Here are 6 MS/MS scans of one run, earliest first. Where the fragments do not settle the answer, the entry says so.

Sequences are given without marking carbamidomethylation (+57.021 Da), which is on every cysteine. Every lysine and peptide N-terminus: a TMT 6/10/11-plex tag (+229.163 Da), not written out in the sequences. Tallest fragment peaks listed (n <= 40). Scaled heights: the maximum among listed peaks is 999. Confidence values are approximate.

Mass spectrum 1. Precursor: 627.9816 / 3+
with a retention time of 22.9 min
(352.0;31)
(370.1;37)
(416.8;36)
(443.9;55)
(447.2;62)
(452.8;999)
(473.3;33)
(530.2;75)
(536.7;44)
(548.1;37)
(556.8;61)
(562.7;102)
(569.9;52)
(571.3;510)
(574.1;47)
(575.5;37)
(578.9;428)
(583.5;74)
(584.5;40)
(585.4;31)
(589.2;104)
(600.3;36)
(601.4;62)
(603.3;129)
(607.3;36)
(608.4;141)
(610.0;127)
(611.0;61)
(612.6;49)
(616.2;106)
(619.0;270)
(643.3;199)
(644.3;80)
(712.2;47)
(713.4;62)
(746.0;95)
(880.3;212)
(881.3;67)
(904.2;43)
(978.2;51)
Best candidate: RNCEDPAS(+79.97)PVAK (0.75)
Identified fragments:
| m/z | ion |
|---|---|
| 447.2 | y2 |
| 452.8 | b5^2+ |
| 536.7 | b7^2+ |
| 562.7 | y9-98^2+ |
| 571.3 | b8-98^2+ |
| 643.3 | y4 |
| 644.3 | y4 isotope |
| 880.3 | y7-98 |
| 904.2 | b5 |

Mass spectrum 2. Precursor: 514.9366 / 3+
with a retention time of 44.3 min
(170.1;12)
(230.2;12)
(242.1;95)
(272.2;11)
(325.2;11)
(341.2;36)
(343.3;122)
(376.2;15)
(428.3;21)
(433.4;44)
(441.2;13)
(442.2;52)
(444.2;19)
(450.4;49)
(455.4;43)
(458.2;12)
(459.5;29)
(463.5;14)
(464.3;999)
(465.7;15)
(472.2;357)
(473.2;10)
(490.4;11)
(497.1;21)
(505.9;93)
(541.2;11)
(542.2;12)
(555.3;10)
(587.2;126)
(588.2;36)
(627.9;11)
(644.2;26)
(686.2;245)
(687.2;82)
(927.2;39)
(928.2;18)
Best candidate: unassigned

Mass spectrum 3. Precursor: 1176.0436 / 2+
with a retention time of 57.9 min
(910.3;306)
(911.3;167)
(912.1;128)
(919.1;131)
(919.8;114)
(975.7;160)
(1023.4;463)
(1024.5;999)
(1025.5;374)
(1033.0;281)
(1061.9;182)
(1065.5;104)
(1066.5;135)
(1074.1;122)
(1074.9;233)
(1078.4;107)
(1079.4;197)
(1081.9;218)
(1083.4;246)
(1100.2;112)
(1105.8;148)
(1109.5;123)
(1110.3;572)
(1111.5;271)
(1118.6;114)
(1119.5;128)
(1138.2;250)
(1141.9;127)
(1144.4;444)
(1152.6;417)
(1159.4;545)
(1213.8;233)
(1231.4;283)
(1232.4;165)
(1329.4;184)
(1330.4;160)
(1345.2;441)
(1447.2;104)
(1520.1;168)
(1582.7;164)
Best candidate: DNLNSHLPSNQSTS(+79.97)ELNTA (0.15) / DNLNSHLPS(+79.97)NQSTSELNTA (0.15) / DNLNSHLPSNQS(+79.97)TSELNTA (0.10) / DNLNSHLPSNQSTSELNT(+79.97)A (0.10)
The site of the modification is ambiguous.
Identified fragments (best match):
| m/z | ion |
|---|---|
| 910.3 | b6 |
| 911.3 | b6 isotope |
| 1023.4 | b7 |
| 1144.4 | y10 |
| 1231.4 | y11 |
| 1232.4 | y11 isotope |

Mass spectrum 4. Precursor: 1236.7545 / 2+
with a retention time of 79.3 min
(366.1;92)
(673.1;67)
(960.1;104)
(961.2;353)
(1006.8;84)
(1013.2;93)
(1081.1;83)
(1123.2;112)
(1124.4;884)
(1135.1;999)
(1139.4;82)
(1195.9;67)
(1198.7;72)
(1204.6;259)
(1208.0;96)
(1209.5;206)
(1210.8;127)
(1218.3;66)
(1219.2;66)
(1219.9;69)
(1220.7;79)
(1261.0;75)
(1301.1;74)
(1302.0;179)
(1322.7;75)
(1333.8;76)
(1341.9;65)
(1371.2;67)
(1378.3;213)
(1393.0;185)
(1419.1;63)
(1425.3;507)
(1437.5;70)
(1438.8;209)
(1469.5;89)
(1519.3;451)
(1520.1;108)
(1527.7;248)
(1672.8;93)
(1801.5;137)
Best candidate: no confident match

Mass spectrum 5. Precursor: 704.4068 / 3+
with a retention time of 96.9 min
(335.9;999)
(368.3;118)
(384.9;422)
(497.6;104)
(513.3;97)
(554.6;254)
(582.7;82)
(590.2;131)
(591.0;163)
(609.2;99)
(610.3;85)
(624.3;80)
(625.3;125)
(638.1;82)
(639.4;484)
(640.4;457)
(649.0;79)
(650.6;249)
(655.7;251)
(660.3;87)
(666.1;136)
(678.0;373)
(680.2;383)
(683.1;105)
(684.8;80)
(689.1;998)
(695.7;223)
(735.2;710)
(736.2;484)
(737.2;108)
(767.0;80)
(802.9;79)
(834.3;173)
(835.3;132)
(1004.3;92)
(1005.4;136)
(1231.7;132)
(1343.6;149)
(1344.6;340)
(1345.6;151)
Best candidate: unknown

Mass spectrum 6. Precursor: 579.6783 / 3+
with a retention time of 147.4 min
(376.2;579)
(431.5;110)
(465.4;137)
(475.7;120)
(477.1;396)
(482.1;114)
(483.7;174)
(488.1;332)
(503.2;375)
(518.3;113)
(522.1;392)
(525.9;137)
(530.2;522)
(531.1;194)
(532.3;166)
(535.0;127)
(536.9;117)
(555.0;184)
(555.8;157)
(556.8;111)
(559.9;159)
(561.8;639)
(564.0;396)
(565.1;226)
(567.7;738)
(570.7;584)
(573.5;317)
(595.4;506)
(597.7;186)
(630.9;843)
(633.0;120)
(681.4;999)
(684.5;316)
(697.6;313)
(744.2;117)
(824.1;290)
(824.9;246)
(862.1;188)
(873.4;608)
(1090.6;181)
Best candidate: TLGVDFIDVATK (0.85)
PTMs: only the fixed ones; Chemical formula: C74[13C]8H135N15[15N]2O23; Precursor error: +0.3 ppm; Intensity explained: 35%
Identified fragments:
| m/z | ion |
|---|---|
| 376.2 | y1 |
| 431.5 | b6^2+ |
| 477.1 | y2 |
| 488.1 | b7^2+ |
| 536.9 | b8-18^2+ |
| 573.5 | precursor-18^3+ |
| 595.4 | b9^2+ |
| 630.9 | b10^2+ |
| 681.4 | b11^2+ |
| 1090.6 | b8 |

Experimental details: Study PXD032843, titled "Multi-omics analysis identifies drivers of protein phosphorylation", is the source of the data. The sample was prepared from Mus musculus. Recorded for this sample: strain: Collaborative Cross strains (mixed in multiplex); material: liver; treatment: fasted 6 hours; extract: Fe-NTA phosphopeptide enrichment; multiplexed samples: male and female mice of 58 Collaborative Cross strains plus pooled reference. Proteins were proteolysed with trypsin. MS2 fragmentation method: CID. Fragments were measured at unit resolution, so match them within 0.5 m/z.